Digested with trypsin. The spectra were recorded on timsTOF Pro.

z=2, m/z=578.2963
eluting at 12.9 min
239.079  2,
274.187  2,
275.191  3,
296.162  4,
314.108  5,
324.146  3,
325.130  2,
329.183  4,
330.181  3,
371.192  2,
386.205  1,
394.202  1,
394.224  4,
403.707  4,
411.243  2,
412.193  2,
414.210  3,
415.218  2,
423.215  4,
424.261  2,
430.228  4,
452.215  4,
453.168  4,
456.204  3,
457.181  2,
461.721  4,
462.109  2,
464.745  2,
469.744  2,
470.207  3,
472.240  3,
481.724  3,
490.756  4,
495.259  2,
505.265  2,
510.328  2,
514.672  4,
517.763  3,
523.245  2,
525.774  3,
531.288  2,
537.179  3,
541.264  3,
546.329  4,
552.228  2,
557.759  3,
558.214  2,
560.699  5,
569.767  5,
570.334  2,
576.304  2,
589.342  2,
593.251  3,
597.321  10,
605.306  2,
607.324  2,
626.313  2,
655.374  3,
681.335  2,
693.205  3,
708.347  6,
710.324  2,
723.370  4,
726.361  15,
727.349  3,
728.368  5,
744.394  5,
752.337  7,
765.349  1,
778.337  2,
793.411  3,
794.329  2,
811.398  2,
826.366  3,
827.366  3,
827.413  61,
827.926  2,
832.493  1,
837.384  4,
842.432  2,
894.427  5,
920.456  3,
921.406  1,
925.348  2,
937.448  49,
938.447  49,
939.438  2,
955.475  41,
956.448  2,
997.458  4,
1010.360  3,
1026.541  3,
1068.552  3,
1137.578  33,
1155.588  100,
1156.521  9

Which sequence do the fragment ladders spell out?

The neutral mass calculated from the precursor m/z 578.2963 and charge 2+ is 1154.578 Da.

The y series goes from the C-terminus, and its starting value is water plus a proton (19.018):
y2 274.187: +255.169 = tentatively R + V, order unknown
y3 411.243: +137.056 = H
y4 597.321: +186.078 = W
y5 726.361: +129.040 = E
y6 827.413: +101.052 = T
y7 955.475: +128.062 = Q
y8 1068.552: +113.077 = L/I
From the final y ion to the whole peptide (MH+): 87.03 = S

Beginning at a proton (1.007), read the b ions from the N-terminus:
b? 329.183: +328.176 = an unassigned stretch
b? 430.228: +101.045 = T

What the steps support is SLQTEWH{255.169}; they leave the rest open. L is written for L/I.

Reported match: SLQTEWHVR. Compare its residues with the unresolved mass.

- VR: calculated 255.170, observed 255.169
Whole peptide: calculated 1154.583 Da, measured 1154.578.

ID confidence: 0.99
Fragment ions: y2 at 274.187, internal-WH at 324.146, b3 at 329.183, y3-NH3 at 394.224, y3 at 411.243, y6^2 at 414.210, internal-WHV at 423.215, b4 at 430.228, internal-LQTE at 472.240, y8-H2O^2 at 525.774, b5-H2O at 541.264, y4 at 597.321, y5-H2O at 708.347, y5 at 726.361, b6-H2O at 727.349, y6 at 827.413, y7-H2O at 937.448, y7-NH3 at 938.447, y7 at 955.475, y8 at 1068.552, precursor at 1155.588